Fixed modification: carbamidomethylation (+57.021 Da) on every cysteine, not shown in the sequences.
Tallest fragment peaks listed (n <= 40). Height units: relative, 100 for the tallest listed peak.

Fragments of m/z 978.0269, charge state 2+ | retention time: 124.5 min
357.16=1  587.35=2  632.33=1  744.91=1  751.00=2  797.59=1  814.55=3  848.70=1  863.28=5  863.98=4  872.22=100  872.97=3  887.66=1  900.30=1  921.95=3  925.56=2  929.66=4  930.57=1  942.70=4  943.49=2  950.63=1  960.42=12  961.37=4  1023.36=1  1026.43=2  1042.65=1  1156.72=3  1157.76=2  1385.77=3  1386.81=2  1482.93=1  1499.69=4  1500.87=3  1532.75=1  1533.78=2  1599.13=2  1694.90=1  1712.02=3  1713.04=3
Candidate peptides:
- IVPLFNDNIDTDQIIPK [99%]
Molecular formula: C89H143N21O28 | Theoretical neutral mass: 1954.0411 Da | Explained intensity: 66% | Cleavages seen: 6 of 16 | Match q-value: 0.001 | Protein's organism: Staphylococcus aureus | Order not shown by the fragments: I1-V2, P3-F5, N6-D7, N8-I9, T11-I15, P16-K17
Peak annotations: y15^2+ 872.22; y15-H2O^2+ 863.28; y8 929.66; b15 isotope 1713.04; y10 1156.72; b15 1712.02; y7 814.55; y12 1385.77; y10 isotope 1157.76; y12 isotope 1386.81; y8 isotope 930.57

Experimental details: The sample is from Staphylococcus aureus subsp. aureus str. Newman. Digestion protease: trypsin. Ions fragmented via CID. Low-resolution MS/MS; allow 0.5 m/z on fragment masses.